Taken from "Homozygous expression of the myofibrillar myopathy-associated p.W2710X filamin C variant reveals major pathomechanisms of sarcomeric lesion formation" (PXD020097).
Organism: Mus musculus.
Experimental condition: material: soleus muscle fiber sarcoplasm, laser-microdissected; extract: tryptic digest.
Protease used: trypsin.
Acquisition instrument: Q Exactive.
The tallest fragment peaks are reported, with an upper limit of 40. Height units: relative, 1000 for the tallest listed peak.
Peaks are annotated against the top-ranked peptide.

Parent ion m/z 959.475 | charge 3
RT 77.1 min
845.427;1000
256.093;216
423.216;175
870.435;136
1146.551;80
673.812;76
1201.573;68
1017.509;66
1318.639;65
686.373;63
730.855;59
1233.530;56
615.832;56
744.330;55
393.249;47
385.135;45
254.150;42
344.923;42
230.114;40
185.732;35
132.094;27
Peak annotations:
230.114,b2
423.216,y7++
744.330,b8
845.427,y7
1017.509,y9
1146.551,y10
1233.530,b13
1318.639,y12
Assignment: [Carbamidomethyl]-ATNGSGQATSTAELLVTAETAPPNFSQR
Est. probability: 0.35
Alternatives: -
Neutral mass: 2875.403 Da